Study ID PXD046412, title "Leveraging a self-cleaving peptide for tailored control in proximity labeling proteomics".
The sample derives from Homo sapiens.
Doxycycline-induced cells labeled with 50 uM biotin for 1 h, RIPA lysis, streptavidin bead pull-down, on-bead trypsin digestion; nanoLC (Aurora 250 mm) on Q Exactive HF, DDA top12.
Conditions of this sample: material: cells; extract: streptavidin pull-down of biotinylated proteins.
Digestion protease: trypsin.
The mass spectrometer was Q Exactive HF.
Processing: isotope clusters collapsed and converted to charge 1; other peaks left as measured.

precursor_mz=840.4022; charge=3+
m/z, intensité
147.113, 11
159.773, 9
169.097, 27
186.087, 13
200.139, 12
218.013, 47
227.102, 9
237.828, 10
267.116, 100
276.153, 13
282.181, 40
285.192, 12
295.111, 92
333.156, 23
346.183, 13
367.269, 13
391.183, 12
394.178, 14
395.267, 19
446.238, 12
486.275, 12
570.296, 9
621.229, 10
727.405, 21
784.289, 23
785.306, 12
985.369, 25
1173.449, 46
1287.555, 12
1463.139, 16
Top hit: MYVPALIFGQLLTSSNYDDDEK - good, 90%
Modifications: none
Chemical formula: C113H171N25O38S
Precursor mass error: -3.6 ppm
From protein: DNA topoisomerase 2-alpha (TOP2A, P11388)
What each peak is:
y1: 147.113
int. PA: 169.097
int. GQ: 186.087
a2: 267.116
y2: 276.153
int. PAL: 282.181
b2: 295.111
int. FGQ: 333.156
y3: 391.183
b3: 394.178
int. IFGQ: 446.238
y5: 621.229
y6: 784.289
y8: 985.369
y10: 1173.449